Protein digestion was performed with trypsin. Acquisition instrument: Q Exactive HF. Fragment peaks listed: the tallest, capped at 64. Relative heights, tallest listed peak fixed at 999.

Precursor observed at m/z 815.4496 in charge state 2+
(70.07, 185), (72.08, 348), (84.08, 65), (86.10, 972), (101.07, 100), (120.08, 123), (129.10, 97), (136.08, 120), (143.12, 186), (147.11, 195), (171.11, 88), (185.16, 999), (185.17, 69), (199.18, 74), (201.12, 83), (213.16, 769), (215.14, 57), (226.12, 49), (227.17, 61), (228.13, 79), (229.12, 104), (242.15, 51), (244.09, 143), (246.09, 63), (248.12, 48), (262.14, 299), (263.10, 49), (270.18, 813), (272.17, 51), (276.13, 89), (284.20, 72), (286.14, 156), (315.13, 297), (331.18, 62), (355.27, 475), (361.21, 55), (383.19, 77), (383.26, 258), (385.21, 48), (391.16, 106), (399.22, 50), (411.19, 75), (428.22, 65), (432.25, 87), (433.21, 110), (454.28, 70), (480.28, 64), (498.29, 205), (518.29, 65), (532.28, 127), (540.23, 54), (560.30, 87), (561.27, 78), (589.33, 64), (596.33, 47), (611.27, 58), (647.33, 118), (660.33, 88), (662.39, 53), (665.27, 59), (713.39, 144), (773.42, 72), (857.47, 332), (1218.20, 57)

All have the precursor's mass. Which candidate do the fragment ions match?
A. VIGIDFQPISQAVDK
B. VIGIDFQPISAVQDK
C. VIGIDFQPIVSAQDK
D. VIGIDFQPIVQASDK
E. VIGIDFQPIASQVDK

Candidate A, VIGIDFQPISQAVDK.

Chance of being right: 0.99
Ions assigned:
147.11,y1
262.14,y2
361.21,y3
432.25,y4
560.30,y5
647.33,y6
857.47,y8
213.16,b2
270.18,b3
383.26,b4
498.29,b5
773.42,b7
129.10,y1-H2O
480.28,b5-H2O
185.16,a2
355.27,a4
143.12,IG-CO internal
171.11,IG internal
201.12,IS internal
226.12,QP internal
229.12,ID internal
263.10,DF internal
276.13,FQ internal
284.20,IGI internal
286.14,GID internal
391.16,DFQ internal
399.22,IGID internal
433.21,GIDF internal
70.07,Imm-P
72.08,Imm-V
84.08,Imm-K-NH3
86.10,Imm-L/I
101.07,Imm-Q
120.08,Imm-F